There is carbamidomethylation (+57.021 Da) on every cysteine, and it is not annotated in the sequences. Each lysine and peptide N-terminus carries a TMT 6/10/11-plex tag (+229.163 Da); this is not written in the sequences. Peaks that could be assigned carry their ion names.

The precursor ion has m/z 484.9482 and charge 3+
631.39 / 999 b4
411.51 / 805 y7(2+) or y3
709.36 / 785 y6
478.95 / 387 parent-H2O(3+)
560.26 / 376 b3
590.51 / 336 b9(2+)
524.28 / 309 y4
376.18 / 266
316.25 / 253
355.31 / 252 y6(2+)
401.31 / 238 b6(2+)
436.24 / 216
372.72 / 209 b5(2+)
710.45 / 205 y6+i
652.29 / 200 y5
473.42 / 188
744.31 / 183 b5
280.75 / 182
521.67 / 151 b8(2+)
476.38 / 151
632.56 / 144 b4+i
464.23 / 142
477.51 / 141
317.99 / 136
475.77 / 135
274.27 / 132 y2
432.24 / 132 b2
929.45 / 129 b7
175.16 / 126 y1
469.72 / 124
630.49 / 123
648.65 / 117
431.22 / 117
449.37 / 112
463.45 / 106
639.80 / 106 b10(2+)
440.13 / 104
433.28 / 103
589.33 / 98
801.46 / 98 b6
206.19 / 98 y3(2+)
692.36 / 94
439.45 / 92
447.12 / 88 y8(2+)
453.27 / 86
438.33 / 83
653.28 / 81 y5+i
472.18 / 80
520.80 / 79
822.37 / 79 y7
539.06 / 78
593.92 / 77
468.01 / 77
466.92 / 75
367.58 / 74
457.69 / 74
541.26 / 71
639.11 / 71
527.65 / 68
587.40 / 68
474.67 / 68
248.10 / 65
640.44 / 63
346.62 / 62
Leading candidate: MAQALGQIHVR
Confidence: 99%
Mods: only the fixed ones; Cleavages seen: 9 of 10; Protein: Vacuolar-sorting protein 54 (PAPYR_1858, A0ABQ8URH0); Protein positions: 1928-1938; Order not fixed by the main ion series: M1-A2

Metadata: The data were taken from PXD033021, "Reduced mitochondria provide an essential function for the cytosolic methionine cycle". This one is from Paratrimastix pyriformis. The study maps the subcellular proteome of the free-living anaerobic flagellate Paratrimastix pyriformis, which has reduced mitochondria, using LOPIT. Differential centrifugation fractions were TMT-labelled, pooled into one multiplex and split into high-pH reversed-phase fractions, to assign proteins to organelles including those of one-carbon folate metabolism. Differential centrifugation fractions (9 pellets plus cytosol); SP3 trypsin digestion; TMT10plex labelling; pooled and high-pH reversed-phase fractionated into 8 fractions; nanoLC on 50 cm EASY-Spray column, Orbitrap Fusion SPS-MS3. Recorded for this sample: material: cells; tmt channels: differential centrifugation subcellular fractions (LOPIT). Digestion was done with trypsin. Measured on Orbitrap Fusion (CID). Fragment tolerance: 0.5 m/z.